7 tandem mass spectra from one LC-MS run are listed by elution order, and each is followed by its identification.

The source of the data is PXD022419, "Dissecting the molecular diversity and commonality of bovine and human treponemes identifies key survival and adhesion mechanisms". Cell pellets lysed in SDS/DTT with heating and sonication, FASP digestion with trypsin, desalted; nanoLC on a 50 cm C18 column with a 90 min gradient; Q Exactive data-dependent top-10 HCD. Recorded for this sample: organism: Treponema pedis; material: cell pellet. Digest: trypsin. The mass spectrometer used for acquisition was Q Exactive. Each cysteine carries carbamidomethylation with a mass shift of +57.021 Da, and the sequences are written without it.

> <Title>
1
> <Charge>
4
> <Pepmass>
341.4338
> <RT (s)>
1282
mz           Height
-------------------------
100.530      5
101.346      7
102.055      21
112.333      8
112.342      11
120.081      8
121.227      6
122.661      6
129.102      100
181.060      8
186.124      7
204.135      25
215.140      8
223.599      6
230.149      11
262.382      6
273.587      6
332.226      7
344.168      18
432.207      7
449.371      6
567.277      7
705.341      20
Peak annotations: 204.135 (y2), 332.226 (y3), 705.341 (y6), 567.277 (y10++), 230.149 (b2), 432.207 (b4), 129.102 (y1-H2O), 186.124 (y2-H2O), 344.168 (y6-H2O++), 102.055 (imm. E)
Peptide: TKSDIIEDEKGK
Estimated probability: 0.90
Theoretical neutral mass: 1361.7038 Da
Explained intensity: 71%
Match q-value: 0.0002
Protein: 5'-nucleotidase (TPE_0395, S6A2R0)

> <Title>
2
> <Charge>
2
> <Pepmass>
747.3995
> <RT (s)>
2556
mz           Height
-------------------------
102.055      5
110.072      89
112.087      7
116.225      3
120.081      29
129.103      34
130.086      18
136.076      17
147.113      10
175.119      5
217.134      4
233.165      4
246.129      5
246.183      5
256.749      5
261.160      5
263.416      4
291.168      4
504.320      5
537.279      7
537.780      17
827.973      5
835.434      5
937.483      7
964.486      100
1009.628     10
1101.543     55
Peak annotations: 147.113 (y1), 246.183 (y2), 835.434 (b7), 964.486 (b8), 1101.543 (b9), 129.103 (y1-H2O), 130.086 (y1-NH3), 102.055 (imm. E), 110.072 (imm. H), 112.087 (imm. R-NH3), 120.081 (imm. F), 136.076 (imm. Y)
Peptide: LYRPFSAEHFVK
Estimated probability: 0.85
Theoretical neutral mass: 1492.7827 Da
Explained intensity: 80%
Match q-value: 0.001
Protein: Pyruvate ferredoxin/flavodoxin oxidoreductase (TPE_0803, S6A867)

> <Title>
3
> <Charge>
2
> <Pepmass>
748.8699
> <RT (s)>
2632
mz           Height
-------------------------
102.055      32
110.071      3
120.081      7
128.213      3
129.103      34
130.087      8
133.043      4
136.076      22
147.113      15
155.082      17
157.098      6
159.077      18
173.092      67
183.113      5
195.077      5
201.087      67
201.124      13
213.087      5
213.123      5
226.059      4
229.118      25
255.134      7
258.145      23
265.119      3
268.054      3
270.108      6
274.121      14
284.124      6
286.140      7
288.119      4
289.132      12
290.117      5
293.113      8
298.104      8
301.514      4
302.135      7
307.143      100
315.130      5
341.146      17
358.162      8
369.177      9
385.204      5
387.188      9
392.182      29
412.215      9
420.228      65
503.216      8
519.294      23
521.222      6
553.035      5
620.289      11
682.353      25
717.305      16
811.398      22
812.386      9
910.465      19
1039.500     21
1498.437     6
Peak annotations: 147.113 (y1), 307.143 (y2), 420.228 (y3), 519.294 (y4), 682.353 (y5), 811.398 (y6), 910.465 (y7), 1039.500 (y8), 201.087 (b2), 302.135 (b3), 129.103 (y1-H2O), 130.087 (y1-NH3), 289.132 (y2-H2O), 290.117 (y2-NH3), 284.124 (b3-H2O), 341.146 (b4-H2O), 173.092 (a2), 157.098 (internal-GV), 159.077 (internal-TG), 201.124 (internal-VE-CO), 229.118 (internal-VE), 258.145 (internal-TGV), 265.119 (internal-EY-CO), 270.108 (internal-ETG-H2O), 274.121 (internal-IC), 286.140 (internal-GVE), 288.119 (internal-ETG), 293.113 (internal-EY), 358.162 (internal-EVE), 385.204 (internal-GVEV), 387.188 (internal-ETGV), 392.182 (internal-VEY), 521.222 (internal-EVEY), 102.055 (imm. E), 133.043 (imm. C(cam)), 136.076 (imm. Y)
Peptide: AETGVEVEYVICK
Estimated probability: 0.99
Theoretical neutral mass: 1495.7228 Da
Explained intensity: 83%
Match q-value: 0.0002
Protein: Thiamine ABC transporter thiamine-binding protein (TPE_0301, S5ZJR9)

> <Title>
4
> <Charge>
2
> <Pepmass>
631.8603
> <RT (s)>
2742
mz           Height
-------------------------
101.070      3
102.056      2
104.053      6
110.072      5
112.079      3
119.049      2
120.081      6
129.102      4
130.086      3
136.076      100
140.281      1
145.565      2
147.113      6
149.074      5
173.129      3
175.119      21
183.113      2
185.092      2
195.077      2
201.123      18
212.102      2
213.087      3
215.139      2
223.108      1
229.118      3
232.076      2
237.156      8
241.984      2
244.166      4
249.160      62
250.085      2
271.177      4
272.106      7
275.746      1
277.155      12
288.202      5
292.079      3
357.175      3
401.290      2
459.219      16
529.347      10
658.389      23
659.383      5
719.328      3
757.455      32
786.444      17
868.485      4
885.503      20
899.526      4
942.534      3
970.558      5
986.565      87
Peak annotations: 175.119 (y1), 288.202 (y2), 401.290 (y3), 529.347 (y4), 658.389 (y5), 757.455 (y6), 986.565 (y8), 277.155 (b2), 271.177 (y2-NH3), 868.485 (y7-NH3), 249.160 (a2), 201.123 (internal-VE-CO), 215.139 (internal-IT), 229.118 (internal-VE), 357.175 (internal-QVE), 101.070 (imm. Q), 102.056 (imm. E), 136.076 (imm. Y)
Peptide: YITQVEQIIR
Estimated probability: 0.99
Theoretical neutral mass: 1261.7030 Da
Explained intensity: 71%
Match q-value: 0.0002
Protein: Cyclic nucleotide-binding protein (TPE_2294, S6A1K9)

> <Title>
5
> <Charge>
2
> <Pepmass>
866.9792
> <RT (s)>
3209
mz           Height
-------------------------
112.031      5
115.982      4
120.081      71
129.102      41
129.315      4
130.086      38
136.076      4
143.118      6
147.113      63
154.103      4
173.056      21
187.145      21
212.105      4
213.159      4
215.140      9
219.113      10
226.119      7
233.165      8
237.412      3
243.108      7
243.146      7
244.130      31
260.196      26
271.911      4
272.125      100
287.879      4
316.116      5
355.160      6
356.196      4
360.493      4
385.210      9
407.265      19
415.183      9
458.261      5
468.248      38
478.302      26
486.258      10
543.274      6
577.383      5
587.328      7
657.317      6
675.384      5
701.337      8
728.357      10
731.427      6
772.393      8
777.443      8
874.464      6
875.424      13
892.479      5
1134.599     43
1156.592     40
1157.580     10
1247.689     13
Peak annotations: 147.113 (y1), 260.196 (y2), 407.265 (y3), 478.302 (y4), 777.443 (y7), 892.479 (y8), 1134.599 (y10), 1247.689 (y11), 731.427 (y13++), 173.056 (b2), 272.125 (b3), 385.210 (b4), 486.258 (b5), 543.274 (b10++), 1156.592 (b11), 129.102 (y1-H2O), 130.086 (y1-NH3), 874.464 (y8-H2O), 468.248 (b5-H2O), 244.130 (a3), 458.261 (a5), 187.145 (internal-LT-CO), 213.159 (internal-VL), 215.140 (internal-LT), 219.113 (internal-AF), 243.146 (internal-NK), 316.116 (internal-DEA), 415.183 (internal-DEAV), 120.081 (imm. F)
Peptide: DGVLTINKDEAVAFIK
Estimated probability: 0.99
Theoretical neutral mass: 1731.9407 Da
Explained intensity: 82%
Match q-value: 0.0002
Protein: Glycine reductase complex proprotein (TPE_0063, S6A2E9)

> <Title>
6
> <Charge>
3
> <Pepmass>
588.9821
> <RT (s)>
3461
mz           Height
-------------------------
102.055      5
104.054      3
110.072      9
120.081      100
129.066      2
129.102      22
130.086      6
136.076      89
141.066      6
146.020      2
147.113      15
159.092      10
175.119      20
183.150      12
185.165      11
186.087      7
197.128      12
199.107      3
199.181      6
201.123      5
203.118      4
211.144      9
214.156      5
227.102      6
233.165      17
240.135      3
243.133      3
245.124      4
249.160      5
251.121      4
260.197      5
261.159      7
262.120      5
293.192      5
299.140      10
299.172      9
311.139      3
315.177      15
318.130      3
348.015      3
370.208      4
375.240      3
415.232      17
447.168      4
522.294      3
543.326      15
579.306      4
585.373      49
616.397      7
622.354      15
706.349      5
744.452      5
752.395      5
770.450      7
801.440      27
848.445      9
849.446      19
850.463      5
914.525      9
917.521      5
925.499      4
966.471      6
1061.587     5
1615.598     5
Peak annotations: 175.119 (y1), 375.240 (y3), 585.373 (y5), 293.192 (y5++), 801.440 (y7), 914.525 (y8), 1061.587 (y9), 186.087 (b2), 299.172 (b3), 370.208 (b4), 245.124 (y2-NH3), 522.294 (y9-H2O++), 129.066 (internal-AG), 183.150 (internal-PI-CO), 199.107 (internal-EP-CO), 201.123 (internal-IS), 211.144 (internal-PI), 227.102 (internal-EP), 233.165 (internal-FI-CO), 261.159 (internal-FI), 311.139 (internal-YF), 102.055 (imm. E), 120.081 (imm. F), 136.076 (imm. Y)
Peptide: NALAGNYFISEPIISR
Estimated probability: 0.99
Theoretical neutral mass: 1763.9206 Da
Explained intensity: 57%
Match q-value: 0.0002
Protein: Methyl-accepting chemotaxis protein (TPE_1170, S5ZU28)

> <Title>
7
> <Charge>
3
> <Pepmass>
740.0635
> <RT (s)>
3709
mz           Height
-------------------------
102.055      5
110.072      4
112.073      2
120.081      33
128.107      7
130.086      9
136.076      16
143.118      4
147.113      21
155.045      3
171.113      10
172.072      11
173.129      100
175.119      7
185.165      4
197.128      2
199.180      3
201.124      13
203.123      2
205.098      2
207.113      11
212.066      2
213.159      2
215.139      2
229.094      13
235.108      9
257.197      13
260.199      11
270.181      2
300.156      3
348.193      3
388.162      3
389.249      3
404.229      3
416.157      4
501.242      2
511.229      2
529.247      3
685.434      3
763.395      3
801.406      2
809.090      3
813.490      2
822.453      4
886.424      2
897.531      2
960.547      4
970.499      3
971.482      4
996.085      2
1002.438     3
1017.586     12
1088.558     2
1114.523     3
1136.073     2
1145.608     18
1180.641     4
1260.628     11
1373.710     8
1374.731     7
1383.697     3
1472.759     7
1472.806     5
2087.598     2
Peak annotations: 147.113 (y1), 260.199 (y2), 1145.608 (y10), 1260.628 (y11), 1373.710 (y12), 1472.806 (y13), 201.124 (b2), 801.406 (b16++), 130.086 (y1-NH3), 971.482 (b19-NH3++), 173.129 (a2), 143.118 (internal-GL-CO), 171.113 (internal-GL), 172.072 (internal-NG), 185.165 (internal-LV-CO), 205.098 (internal-GF), 213.159 (internal-LV), 229.094 (internal-NGG), 270.181 (internal-GLV), 102.055 (imm. E), 120.081 (imm. F)
Peptide: SINGGFGLVLDGSERVDEIIK
Estimated probability: 0.90
Theoretical neutral mass: 2217.1641 Da
Explained intensity: 61%
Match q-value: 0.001
Protein: Urocanate hydratase (hutU, S5ZXF6)